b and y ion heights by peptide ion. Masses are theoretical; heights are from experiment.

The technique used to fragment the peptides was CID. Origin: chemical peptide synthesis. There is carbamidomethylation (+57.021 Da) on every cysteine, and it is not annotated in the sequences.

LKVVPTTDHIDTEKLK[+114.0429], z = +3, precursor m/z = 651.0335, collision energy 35
1097.595	2 (y8+)
991.557	3 (b9+)
960.536	4 (y7+)
919.505	3 (y15++)
855.457	100 (y14++)
854.498	6 (b8+)
847.452	21 (y6+)
805.923	30 (y13++)
789.430	3 (b14++)
756.389	83 (y12++)
739.471	3 (b7+)
732.425	8 (y5+)
725.383	3 (b13++)
707.862	3 (y11++)
638.424	2 (b6+)
631.377	7 (y4+)
610.338	8 (b11++)
552.824	10 (b10++)
549.301	6 (y8++)
537.376	2 (b5+)
502.335	3 (y3+)
496.282	6 (b9++)
480.772	2 (y7++)
440.323	16 (b4+)
374.240	4 (y2+)
341.255	9 (b3+)
261.156	6 (y1+)
242.186	14 (b2+)

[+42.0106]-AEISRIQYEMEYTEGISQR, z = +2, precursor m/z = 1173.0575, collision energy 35
1955.906	8 (b16+)
1842.821	7 (b15+)
1785.800	32 (b14+)
1746.800	18 (y14+)
1656.757	6 (b13+)
1633.716	15 (y13+)
1555.710	11 (b12+)
1505.658	22 (y12+)
1392.646	45 (b11+)
1342.594	19 (y11+)
1263.604	13 (b10+)
1213.552	46 (y10+)
1132.563	45 (b9+)
1116.534	6 (y18++)
1082.511	13 (y9+)
1052.012	100 (y17++)
1021.972	4 (b17++)
1003.521	14 (b8+)
995.470	8 (y16++)
953.469	59 (y8+)
951.954	3 (y15++)
893.404	1 (b14++)
873.904	1 (y14++)
840.457	16 (b7+)
790.405	11 (y7+)
712.399	6 (b6+)
696.827	2 (b11++)
689.358	7 (y6+)
671.801	2 (y11++)
599.315	16 (b5+)
566.785	1 (b9++)
560.315	58 (y5+)
503.294	2 (y4+)
443.214	4 (b4+)
390.210	5 (y3+)
356.182	5 (b3+)

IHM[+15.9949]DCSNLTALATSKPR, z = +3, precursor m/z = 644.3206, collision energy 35
1159.487	4 (b10+)
987.402	3 (b8+)
944.552	6 (y9+)
909.435	1 (y16++)
874.318	3 (b7+)
843.505	10 (y8+)
840.906	100 (y15++)
772.468	10 (y7+)
767.388	19 (y14++)
709.875	10 (y13++)
673.243	1 (b5+)
672.308	3 (b12++)
659.383	19 (y6+)
636.789	6 (b11++)
629.859	9 (y12++)
588.346	17 (y5+)
586.343	6 (y11++)
580.247	7 (b10++)
544.729	6 (b9++)
529.322	3 (y10++)
513.213	3 (b4+)
494.205	4 (b8++)
487.299	7 (y4+)
472.780	6 (y9++)
437.663	3 (b7++)
422.256	3 (y8++)
400.267	4 (y3+)
398.186	4 (b3+)
330.195	3 (y6++)
272.172	3 (y2+)
251.150	12 (b2+)

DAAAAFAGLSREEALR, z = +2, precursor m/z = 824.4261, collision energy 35
1473.733	8 (b15+)
1360.649	3 (b14+)
1289.612	10 (b13+)
1160.569	6 (b12+)
1101.601	1 (y10+)
1031.527	2 (b11+)
1030.564	2 (y9+)
766.913	100 (y15++)
731.394	3 (y14++)
695.875	2 (y13++)
660.357	2 (y12++)
624.838	2 (y11++)
618.288	1 (b7+)
617.325	3 (y5+)
551.304	1 (y10++)
547.251	1 (b6+)
515.786	1 (y9++)
488.283	6 (y4+)
400.183	2 (b5+)
359.240	7 (y3+)
329.146	2 (b4+)
258.108	2 (b3+)

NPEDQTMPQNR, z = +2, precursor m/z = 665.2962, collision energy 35
1155.474	4 (b10+)
1118.490	3 (y9+)
1041.431	1 (b9+)
989.447	14 (y8+)
913.372	3 (b8+)
874.420	9 (y7+)
816.319	22 (b7+)
746.361	15 (y6+)
685.279	8 (b6+)
645.314	17 (y5+)
608.275	59 (y10++)
584.231	7 (b5+)
559.748	1 (y9++)
514.273	100 (y4+)
456.173	8 (b4+)
437.714	3 (y7++)
417.220	9 (y3+)
341.146	3 (b3+)
323.160	3 (y5++)
289.162	2 (y2+)
212.103	2 (b2+)

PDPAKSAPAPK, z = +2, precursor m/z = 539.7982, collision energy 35
866.509	14 (y9+)
835.431	4 (b9+)
769.457	2 (y8+)
698.420	5 (y7+)
570.325	9 (y6+)
509.272	1 (b5+)
491.272	6 (y10++)
483.293	2 (y5+)
433.758	100 (y9++)
412.255	2 (y4+)
385.232	1 (y8++)
381.177	1 (b4+)
349.713	2 (y7++)
244.166	3 (y2+)
213.087	4 (b2+)

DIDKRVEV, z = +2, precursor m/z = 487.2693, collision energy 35
856.452	9 (b7+)
745.420	62 (y6+)
727.410	12 (b6+)
630.393	44 (y5+)
628.341	25 (b5+)
502.298	17 (y4+)
429.756	86 (y7++)
428.730	100 (b7++)
373.214	51 (y6++)
364.208	8 (b6++)
346.197	1 (y3+)
344.145	10 (b3+)
315.700	30 (y5++)
314.674	3 (b5++)
247.129	2 (y2+)
229.118	29 (b2+)

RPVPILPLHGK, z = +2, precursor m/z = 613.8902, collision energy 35
1080.668	3 (b10+)
1070.672	15 (y10+)
1023.646	38 (b9+)
973.619	3 (y9+)
886.587	100 (b8+)
874.551	11 (y8+)
773.503	3 (b7+)
676.450	74 (b6+)
664.414	4 (y6+)
563.366	10 (b5+)
551.330	38 (y5+)
540.837	56 (b10++)
535.840	3 (y10++)
512.327	44 (b9++)
454.277	4 (y4+)
443.797	1 (b8++)
437.779	1 (y8++)
387.255	8 (b7++)
353.230	5 (b3+)
341.193	19 (y3+)
204.134	8 (y2+)

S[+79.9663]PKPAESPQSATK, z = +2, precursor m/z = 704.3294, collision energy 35
1160.498	1 (b11+)
1015.505	92 (y10+)
918.453	1 (y9+)
847.416	2 (y8+)
777.318	2 (b7+)
718.373	7 (y7+)
690.286	3 (b6+)
631.341	5 (y6+)
620.830	100 (y12++)
572.304	51 (y11++)
508.256	8 (y10++)
406.230	1 (y4+)
393.153	5 (b3+)
248.160	2 (y2+)

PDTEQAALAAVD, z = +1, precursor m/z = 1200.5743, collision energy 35
1067.537	100 (b11+)
988.495	1 (y10+)
968.468	92 (b10+)
897.431	52 (b9+)
826.394	26 (b8+)
713.310	14 (b7+)
642.273	7 (b6+)
571.236	9 (b5+)
443.177	2 (b4+)